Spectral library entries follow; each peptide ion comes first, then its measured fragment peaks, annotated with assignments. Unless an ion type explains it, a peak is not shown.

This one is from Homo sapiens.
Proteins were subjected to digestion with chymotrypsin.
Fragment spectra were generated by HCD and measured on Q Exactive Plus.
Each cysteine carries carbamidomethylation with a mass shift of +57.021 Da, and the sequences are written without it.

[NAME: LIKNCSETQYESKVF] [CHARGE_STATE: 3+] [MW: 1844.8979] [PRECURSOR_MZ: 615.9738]
1. 101.071=18 [imm Q]
2. 102.055=10 [imm E]
3. 120.081=47 [imm F]
4. 136.076=43 [imm Y]
5. 166.086=50 [y(1)]
6. 198.123=9 [int(SK-18)]
7. 199.180=100 [a(2)]
8. 212.103=6 [int(TQ-18)]
9. 216.134=68 [int(SK)]
10. 227.175=23 [b(2)]
11. 230.114=18 [int(TQ)]
12. 265.155=12 [y(2)]
13. 293.111=11 [int(YE)]
14. 297.191=7 [int(SKV-18)]
15. 315.202=10 [int(SKV)]
16. 327.165=10 [int(ESK-18)]
17. 345.177=11 [int(ESK)]
18. 380.145=7 [int(YES)]
19. 386.699=7 [y(6)^2+]
20. 393.250=12 [y(3)]
21. 441.722=12 [y(7)-18^2+]
22. 444.246=17 [int(ESKV)]
23. 464.729=9 [b(8)-18^2+]
24. 480.281=26 [y(4)]
25. 508.240=16 [int(YESK)]
26. 591.312=7 [y(5)-18]
27. 609.325=22 [y(5)]
28. 716.370=6 [b(6)]
29. 718.334=10 [b(12)-18^2+]
30. 718.824=7 [b(12)-17^2+]
31. 719.322=11 [b(12)-17^2+ isotope]
32. 737.329=6 [y(12)-18^2+]
33. 772.388=28 [y(6)]
34. 810.368=7 [y(13)^2+]
35. 810.876=9 [y(13)^2+ isotope]
36. 845.414=11 [b(7)]
37. 883.424=9 [y(7)-17]
38. 1074.529=9 [b(9)]
END
Conf.: 99%